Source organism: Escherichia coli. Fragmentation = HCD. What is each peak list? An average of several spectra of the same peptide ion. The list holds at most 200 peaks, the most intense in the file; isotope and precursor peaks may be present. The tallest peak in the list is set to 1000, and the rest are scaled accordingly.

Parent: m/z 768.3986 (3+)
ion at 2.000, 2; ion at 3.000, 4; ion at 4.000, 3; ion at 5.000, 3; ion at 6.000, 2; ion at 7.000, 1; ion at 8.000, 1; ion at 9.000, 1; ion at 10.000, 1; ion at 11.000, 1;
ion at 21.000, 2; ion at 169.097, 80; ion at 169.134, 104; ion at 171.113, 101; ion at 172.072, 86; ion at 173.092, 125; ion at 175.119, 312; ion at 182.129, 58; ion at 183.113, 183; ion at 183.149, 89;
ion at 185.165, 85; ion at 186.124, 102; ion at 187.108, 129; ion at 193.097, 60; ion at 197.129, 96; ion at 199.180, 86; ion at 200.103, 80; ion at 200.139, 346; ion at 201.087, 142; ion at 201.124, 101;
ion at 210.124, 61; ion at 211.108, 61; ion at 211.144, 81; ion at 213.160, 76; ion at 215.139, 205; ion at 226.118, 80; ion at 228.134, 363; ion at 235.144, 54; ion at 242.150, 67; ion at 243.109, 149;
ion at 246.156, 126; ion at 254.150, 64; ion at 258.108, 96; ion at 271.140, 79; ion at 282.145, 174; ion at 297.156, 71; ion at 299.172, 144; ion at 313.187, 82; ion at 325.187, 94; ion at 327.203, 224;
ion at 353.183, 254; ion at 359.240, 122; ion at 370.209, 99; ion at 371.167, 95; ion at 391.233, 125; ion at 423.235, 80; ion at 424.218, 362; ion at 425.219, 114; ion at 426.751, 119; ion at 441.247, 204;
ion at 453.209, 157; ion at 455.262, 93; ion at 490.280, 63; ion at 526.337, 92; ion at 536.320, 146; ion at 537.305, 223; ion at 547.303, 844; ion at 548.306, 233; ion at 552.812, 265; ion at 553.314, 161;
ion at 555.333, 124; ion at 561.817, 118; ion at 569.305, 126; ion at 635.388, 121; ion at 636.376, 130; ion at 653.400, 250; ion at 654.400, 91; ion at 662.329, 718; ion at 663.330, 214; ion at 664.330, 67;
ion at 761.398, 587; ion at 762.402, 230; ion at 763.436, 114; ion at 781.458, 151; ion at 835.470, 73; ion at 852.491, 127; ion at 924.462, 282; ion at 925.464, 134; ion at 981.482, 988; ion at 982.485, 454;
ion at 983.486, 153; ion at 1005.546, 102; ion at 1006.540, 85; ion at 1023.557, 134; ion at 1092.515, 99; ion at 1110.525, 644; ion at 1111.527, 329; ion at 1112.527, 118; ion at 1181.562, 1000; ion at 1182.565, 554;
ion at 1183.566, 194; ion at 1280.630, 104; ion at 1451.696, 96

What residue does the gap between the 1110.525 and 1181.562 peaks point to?
Difference 71.037, in line with alanine (A) (residue mass 71.037).

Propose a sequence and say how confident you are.
QVAAALVQAGNVAEGYVN(+0.98)GMLAR 0.99

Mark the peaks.
- y1, 175.119
- y2, 246.156
- y3, 359.240
- y4, 490.280
- y5, 547.303
- y6, 662.329
- y7, 761.398
- y8, 924.462
- y9, 981.482
- y10, 1110.525
- y11, 1181.562
- y12, 1280.630
- y14, 1451.696
- b2, 228.134
- b3, 299.172
- b4, 370.209
- b5, 441.247
- b7, 653.400
- b8, 781.458
- b9, 852.491
- b11, 1023.557
- y10-H2O, 1092.515
- b2-H2O, 210.124
- b2-NH3, 211.108
- b3-NH3, 282.145
- b4-NH3, 353.183
- b5-H2O, 423.235
- b5-NH3, 424.218
- b6-H2O, 536.320
- b6-NH3, 537.305
- b7-H2O, 635.388
- b7-NH3, 636.376
- b9-NH3, 835.470
- b11-H2O, 1005.546
- a2, 200.139
- VA internal, 171.113
- GN internal, 172.072
- AE-CO internal, 173.092
- LV-CO internal, 185.165
- QA internal, 200.103
- AE internal, 201.087
- LV internal, 213.160
- VAA internal, 242.150
- AGN internal, 243.109
- AEG internal, 258.108
- GNV internal, 271.140
- VAAA internal, 313.187
- AAAL internal, 327.203
- QAGN internal, 371.167
- b5-NH3 isotope, 425.219
- y5 isotope, 548.306
- b7 isotope, 654.400
- y6 isotope, 663.330
- y6 2nd isotope, 664.330
- y7 isotope, 762.402
- y8 isotope, 925.464
- y9 isotope, 982.485
- y9 2nd isotope, 983.486
- b11-H2O isotope, 1006.540
- y10 isotope, 1111.527
- y10 2nd isotope, 1112.527
- y11 isotope, 1182.565
- y11 2nd isotope, 1183.566

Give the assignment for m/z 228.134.
That's b2 at m/z 228.134, in other words the first 2 residues (QV), charge 1+.

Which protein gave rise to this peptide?
Multiphosphoryl transfer protein (fruB, P69811), residues 24 to 46.

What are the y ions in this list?
y1, y2, y3, y4, y5, y6, y7, y8, y9, y10, y11, y12 and y14.